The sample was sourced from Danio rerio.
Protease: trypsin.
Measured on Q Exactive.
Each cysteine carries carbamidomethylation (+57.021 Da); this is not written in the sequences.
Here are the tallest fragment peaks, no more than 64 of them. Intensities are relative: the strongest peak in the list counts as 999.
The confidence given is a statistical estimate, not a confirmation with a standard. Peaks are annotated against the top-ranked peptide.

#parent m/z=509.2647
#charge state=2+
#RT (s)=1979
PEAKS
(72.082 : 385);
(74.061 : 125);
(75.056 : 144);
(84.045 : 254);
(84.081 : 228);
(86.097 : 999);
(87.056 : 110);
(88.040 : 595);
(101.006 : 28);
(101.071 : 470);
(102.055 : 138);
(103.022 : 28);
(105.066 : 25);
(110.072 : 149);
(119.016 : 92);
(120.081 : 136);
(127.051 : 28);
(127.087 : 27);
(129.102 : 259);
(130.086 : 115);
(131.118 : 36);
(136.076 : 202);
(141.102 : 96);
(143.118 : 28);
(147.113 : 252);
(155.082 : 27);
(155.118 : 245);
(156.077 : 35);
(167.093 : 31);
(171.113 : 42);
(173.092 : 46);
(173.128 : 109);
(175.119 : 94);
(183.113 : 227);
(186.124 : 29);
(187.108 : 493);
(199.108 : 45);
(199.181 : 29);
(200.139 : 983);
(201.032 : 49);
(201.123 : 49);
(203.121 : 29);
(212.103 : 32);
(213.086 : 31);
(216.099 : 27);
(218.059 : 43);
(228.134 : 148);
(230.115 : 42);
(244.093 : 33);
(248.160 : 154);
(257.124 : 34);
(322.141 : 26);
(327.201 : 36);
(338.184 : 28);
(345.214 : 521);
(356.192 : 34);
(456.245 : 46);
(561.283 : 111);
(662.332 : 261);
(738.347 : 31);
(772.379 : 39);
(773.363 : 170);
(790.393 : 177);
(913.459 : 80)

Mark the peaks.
{"147.113": "y1", "248.160": "y2", "345.214": "y3", "561.283": "y5", "662.332": "y6", "790.393": "y7", "228.134": "b2", "356.192": "b3", "129.102": "y1-H2O", "130.086": "y1-NH3", "327.201": "y3-H2O", "456.245": "y4-H2O", "772.379": "y7-H2O", "773.363": "y7-NH3", "338.184": "b3-H2O", "87.056": "a1", "200.139": "a2", "171.113": "int(PT-CO)", "199.108": "int(PT)", "212.103": "int(QT-H2O)", "230.115": "int(QT)", "74.061": "imm T", "84.045": "imm E-H2O", "84.081": "imm K-NH3", "86.097": "imm L/I", "101.071": "imm Q", "102.055": "imm E"}

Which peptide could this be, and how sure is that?
NLQTSEPTK
Confidence in the match: secure

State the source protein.
Collagen alpha-1(XII) chain (col12a1b, A0A8M6YUY1), residues 1092 to 1100 (shared; other genes: 1).